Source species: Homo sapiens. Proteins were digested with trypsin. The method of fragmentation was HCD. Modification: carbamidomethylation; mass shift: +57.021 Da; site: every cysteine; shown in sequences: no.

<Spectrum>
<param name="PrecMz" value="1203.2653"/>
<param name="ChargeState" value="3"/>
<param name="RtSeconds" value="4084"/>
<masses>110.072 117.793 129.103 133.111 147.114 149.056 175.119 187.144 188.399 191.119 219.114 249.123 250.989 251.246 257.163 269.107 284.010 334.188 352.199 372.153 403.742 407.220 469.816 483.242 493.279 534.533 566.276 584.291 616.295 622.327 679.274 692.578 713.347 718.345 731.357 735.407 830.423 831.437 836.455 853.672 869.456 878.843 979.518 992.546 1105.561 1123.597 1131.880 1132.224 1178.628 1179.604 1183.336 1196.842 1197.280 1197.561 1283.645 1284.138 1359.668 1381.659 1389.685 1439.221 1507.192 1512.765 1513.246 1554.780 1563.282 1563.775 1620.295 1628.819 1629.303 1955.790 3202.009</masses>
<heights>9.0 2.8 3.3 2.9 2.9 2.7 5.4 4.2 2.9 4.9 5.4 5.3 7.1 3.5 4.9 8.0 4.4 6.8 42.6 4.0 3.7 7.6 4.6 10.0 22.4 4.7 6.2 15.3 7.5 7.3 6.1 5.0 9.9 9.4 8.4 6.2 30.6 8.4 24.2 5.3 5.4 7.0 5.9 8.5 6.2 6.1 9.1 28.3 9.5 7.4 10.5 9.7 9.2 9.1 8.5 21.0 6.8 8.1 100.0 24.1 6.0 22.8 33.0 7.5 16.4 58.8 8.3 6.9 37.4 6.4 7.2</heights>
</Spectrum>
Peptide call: TIHMTFVPDEEVGGHQGMELFVQRPEFHALR [fairly confident, 90%]
Modified residues: none; Formula: C161H243N45O46S2; Calculated mass: 3606.7500 Da; Mass error: +6.7 ppm; Protein: Aminoacylase-1 (ACY1, Q03154); Position in protein: 138-168; Precursor neutral mass: 3606.774 Da
Labelled peaks: y24++ = 1389.69, y27++ M+1 = 1563.78, b3 = 352.20, b7 = 830.42, y25++ = 1439.22, y26++ = 1512.77, y22++ M+1 = 1284.14, y27++ = 1563.28, b5 = 584.29, b4 = 483.24, b6-H2O = 713.35, p-H2O+++ = 1197.28, imm(H) = 110.07, y22++ = 1283.65, b6 = 731.36, y28-NH3++ = 1620.30, b12-H2O = 1381.66, int(HM) = 269.11, y27-NH3++ = 1554.78, y28++ = 1628.82, b3-H2O = 334.19, b5-H2O = 566.28, y16++ = 979.52, y7 = 869.46, y1 = 175.12, int(TF) = 249.12, a2 = 187.14